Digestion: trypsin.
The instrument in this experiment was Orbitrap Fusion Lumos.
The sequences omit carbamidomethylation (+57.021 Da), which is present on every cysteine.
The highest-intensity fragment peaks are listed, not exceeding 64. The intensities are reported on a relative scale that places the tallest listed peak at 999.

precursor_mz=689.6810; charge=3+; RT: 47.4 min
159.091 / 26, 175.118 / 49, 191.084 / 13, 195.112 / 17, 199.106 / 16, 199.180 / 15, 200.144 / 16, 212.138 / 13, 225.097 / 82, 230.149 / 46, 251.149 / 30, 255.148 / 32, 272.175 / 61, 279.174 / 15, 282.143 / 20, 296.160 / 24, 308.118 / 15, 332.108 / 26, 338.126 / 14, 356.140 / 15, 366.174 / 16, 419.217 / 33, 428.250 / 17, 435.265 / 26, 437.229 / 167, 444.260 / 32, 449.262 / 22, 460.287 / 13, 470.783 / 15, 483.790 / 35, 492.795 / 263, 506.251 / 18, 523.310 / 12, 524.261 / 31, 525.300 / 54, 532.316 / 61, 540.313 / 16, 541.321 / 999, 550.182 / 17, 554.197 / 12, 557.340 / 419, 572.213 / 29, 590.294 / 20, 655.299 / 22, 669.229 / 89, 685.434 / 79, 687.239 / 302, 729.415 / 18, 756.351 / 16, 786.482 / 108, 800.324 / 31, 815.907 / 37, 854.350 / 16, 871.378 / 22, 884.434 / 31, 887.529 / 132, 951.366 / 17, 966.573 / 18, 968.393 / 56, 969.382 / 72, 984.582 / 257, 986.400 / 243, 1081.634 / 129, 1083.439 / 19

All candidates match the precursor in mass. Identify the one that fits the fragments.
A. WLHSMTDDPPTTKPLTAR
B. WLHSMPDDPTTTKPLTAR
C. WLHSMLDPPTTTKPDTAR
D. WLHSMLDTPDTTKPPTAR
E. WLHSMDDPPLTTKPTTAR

It is A, WLHSMTDDPPTTKPLTAR. b and y ions matched to peaks: 19 for A, 12 for B, 6 for C, 7 for D and 6 for E.

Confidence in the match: 99%
Peaks accounted for: 541.32 [y(10)^2]; 557.34 [y(5)]; 492.80 [y(9)^2]; 984.58 [y(9)]; 986.40 [b(8)]; 437.23 [b(3)]; 887.53 [y(8)]; 1081.63 [y(10)]; 786.48 [y(7)]; 225.10 [internal HS]; 685.43 [y(6)]; 532.32 [y(10)-H2O^2]; 272.18 [a(2)]; 968.39 [b(8)-H2O]; 525.30 [internal PPTTK]; 175.12 [y(1)]; 230.15 [internal TK]; 815.91 [y(15)^2]; 483.79 [y(9)-H2O^2]; 419.22 [b(3)-H2O]; 524.26 [b(4)]; 884.43 [y(16)^2]; 251.15 [internal LH]; 332.11 [internal TDD]; 159.09 [immonium W]; 435.27 [y(8)-H2O^2]; 296.16 [internal PPT]; 655.30 [b(5)]; 871.38 [b(7)]; 966.57 [y(9)-H2O]; 506.25 [b(4)-H2O]; 195.11 [internal PP]; 428.25 [internal PTTK]; 756.35 [b(6)]; 540.31 [y(5)-NH3]; 199.11 [internal PT]; 356.14 [internal HSM]; 279.17 [y(5)^2]; 338.13 [internal HSM-H2O]; 460.29 [y(4)]; 212.14 [internal TK-H2O]